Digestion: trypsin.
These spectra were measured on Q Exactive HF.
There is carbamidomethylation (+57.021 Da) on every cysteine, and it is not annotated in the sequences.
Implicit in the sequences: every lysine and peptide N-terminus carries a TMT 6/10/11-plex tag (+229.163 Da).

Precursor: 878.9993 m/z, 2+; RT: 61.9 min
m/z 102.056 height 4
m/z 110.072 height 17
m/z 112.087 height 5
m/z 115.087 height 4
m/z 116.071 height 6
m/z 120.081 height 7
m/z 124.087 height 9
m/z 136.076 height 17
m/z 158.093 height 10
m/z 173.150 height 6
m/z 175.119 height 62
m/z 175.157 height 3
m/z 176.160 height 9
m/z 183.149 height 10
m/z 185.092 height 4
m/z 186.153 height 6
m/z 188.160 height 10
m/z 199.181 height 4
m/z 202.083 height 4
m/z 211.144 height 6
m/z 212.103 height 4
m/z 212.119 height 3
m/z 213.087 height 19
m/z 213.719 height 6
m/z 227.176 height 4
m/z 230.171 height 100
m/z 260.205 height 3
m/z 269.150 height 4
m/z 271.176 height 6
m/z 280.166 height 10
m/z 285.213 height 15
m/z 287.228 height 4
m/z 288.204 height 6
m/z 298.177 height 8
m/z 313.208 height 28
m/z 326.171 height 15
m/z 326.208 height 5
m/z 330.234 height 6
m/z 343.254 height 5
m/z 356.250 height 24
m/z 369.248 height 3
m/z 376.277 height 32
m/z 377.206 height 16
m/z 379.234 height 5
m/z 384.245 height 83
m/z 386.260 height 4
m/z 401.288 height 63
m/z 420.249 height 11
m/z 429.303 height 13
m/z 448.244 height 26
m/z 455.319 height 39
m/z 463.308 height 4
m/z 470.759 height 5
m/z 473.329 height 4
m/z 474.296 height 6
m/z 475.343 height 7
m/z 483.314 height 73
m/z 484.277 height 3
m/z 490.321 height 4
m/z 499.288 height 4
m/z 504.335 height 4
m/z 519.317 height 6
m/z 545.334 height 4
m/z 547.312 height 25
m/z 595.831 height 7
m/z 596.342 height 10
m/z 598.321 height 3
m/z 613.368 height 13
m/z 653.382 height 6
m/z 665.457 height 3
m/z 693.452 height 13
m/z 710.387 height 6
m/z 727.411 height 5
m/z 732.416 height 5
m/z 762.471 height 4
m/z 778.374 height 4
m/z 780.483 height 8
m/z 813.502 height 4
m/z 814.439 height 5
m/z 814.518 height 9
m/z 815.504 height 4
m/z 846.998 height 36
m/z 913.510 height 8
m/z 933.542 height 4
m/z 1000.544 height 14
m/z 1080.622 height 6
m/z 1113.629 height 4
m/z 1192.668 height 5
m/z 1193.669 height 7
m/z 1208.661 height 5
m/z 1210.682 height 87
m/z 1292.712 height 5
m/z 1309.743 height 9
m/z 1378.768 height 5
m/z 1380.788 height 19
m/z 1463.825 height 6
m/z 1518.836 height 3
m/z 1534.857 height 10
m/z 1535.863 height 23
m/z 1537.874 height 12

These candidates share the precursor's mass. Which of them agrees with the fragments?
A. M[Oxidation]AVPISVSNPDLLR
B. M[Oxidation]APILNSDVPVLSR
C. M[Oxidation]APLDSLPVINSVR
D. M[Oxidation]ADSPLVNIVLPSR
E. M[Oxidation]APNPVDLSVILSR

M[Oxidation]AVPISVSNPDLLR, listed as A.

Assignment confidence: almost certain
Fragment assignments: 112.087 (imm(R-NH3)); 158.093 (y1-NH3); 175.119 (y1); 230.171 (whole tag); 271.176 (y2-NH3); 280.166 (internal PIS-H2O); 288.204 (y2); 298.177 (internal PIS); 326.171 (internal PDL); 377.206 (b1); 384.245 (b2-CH4SO); 401.288 (y3); 420.249 (a2); 448.244 (b2); 483.314 (b3-CH4SO); 484.277 (internal PISVS); 499.288 (y4-NH3); 519.317 (a3); 547.312 (b3); 596.342 (y5-NH3); 598.321 (internal PISVSN); 613.368 (y5); 693.452 (b5-CH4SO); 710.387 (y6-NH3); 727.411 (y6); 780.483 (b6-CH4SO); 814.439 (y7); 846.998 (prec-CH4SO 2+); 913.510 (y8); 1000.544 (y9); 1080.622 (b9-CH4SO); 1113.629 (y10); 1192.668 (y11-H2O); 1193.669 (y11-H2O isotope); 1210.682 (y11); 1292.712 (y12-NH3); 1309.743 (y12); 1380.788 (y13)